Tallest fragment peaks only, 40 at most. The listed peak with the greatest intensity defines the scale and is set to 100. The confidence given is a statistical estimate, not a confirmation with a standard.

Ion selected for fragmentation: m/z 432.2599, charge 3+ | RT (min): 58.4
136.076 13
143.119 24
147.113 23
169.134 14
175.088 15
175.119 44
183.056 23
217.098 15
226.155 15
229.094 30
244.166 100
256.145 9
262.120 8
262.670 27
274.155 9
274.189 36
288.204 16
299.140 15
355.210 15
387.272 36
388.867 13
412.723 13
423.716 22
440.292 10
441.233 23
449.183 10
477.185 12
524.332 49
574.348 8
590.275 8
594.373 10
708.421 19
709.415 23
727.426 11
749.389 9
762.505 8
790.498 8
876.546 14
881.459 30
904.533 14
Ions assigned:
  147.113 y1 +K
  244.166 y2 +P
  440.292 y4 +PV
  574.348 y10(2+)
  262.120 b2 +FN
  727.426 b6
  226.155 y2-H2O
  709.415 b6-H2O
  355.210 b6-H2O(2+)
Interpretation: FNVRPIQPVPK, very strong
Modifications: none
Molecular formula: C61H99N17O14
Monoisotopic mass: 1293.7557 Da
Precursor error: +1.6 ppm
Share of listed intensity explained: 27%
Bond coverage: 6 of 10
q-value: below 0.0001
Species: Bombyx mori
Observed mass: 1293.758 Da
Residues the ladder does not order: V3-I6, P8-V9

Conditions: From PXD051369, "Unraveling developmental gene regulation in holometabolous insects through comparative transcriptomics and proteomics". Sample source (organism): Bombyx mori. The protein sample was treated with trypsin for digestion. Acquisition details: instrument Orbitrap Exploris 480, fragmentation HCD.